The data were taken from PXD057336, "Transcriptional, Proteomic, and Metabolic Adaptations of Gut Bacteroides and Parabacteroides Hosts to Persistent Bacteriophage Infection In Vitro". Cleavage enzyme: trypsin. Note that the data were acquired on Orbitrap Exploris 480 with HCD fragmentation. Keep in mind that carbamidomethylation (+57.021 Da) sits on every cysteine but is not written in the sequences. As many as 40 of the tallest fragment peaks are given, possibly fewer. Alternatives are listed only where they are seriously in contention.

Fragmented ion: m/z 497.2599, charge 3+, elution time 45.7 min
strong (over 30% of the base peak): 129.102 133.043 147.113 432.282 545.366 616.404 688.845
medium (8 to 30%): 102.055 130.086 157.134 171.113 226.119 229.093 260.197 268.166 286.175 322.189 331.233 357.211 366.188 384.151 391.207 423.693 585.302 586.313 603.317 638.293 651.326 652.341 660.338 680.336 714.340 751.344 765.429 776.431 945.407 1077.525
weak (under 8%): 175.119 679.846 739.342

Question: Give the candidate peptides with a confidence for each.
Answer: LGNKGDECAITAIK
Certainty: almost certain

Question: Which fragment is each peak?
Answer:
mz,ion
147.113,y1
260.197,y2
331.233,y3
432.282,y4
545.366,y5
616.404,y6
776.431,y7
1077.525,y10
603.317,y11²⁺
660.338,y12²⁺
688.845,y13²⁺
171.113,b2
585.302,b6
714.340,b7
945.407,b9
129.102,y1-H2O
130.086,y1-NH3
651.326,y12-H2O²⁺
679.846,y13-H2O²⁺
680.336,y13-NH3²⁺
268.166,int AIT-H2O
286.175,int AIT
357.211,int AITA
102.055,immonium E
133.043,immonium C(cam)

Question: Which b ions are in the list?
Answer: b2, b6, b7 and b9.

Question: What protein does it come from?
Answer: 6,7-dimethyl-8-ribityllumazine synthase (ribH, A0A139LV56, Bacteroides intestinalis), residues 141 to 154 (shared; other genes: 1).

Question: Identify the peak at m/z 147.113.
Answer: The annotation at m/z 147.113 is y1, which stands for the last residue (K), charge 1+.

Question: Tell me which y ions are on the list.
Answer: y1, y2, y3, y4, y5, y6, y7, y10, y11, y12 and y13.